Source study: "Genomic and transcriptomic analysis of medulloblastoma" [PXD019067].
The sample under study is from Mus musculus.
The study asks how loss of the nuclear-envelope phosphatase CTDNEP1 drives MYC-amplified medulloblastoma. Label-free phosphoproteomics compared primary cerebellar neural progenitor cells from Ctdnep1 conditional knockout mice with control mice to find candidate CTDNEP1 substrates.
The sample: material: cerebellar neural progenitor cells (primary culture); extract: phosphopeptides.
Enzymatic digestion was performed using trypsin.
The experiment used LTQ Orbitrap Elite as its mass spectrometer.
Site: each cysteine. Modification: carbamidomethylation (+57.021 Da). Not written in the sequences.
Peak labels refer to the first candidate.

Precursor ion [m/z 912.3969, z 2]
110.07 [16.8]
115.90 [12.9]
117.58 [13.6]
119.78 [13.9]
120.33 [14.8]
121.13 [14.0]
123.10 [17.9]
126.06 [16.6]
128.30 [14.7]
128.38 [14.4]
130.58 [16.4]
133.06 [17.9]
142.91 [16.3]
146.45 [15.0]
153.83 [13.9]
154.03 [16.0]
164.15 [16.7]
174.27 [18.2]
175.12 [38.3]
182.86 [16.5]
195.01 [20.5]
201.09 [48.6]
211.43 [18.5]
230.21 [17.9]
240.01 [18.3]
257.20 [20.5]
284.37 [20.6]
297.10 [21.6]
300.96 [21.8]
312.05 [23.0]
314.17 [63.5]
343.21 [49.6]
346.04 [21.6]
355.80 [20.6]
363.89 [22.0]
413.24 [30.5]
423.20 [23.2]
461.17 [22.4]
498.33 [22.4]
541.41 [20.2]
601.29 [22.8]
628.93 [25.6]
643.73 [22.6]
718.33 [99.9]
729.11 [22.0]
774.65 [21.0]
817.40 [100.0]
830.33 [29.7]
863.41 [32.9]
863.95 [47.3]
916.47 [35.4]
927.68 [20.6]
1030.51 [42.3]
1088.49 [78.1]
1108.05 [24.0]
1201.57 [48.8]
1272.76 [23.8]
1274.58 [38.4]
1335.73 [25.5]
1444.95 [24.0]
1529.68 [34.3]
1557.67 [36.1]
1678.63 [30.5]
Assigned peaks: 175.12 (y1), 343.21 (y3), 718.33 (y6), 817.40 (y7), 916.47 (y8), 1030.51 (y9), 1274.58 (y11), 1529.68 (y13-98), 863.41 (parent-98^2+)
Hits: {"VPS[Phospho]WEDNVVCSQPAR": "99%"}
Modifications: phosphorylation on S3
Formula: C74H115N22O28PS
Mass error: +4.5 ppm
Intensity explained: 27%
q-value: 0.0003
Source protein: Tax1-binding protein 1 homolog (Tax1bp1, Q3UKC1)
Location: 691-705
Precursor neutral mass: 1822.779 Da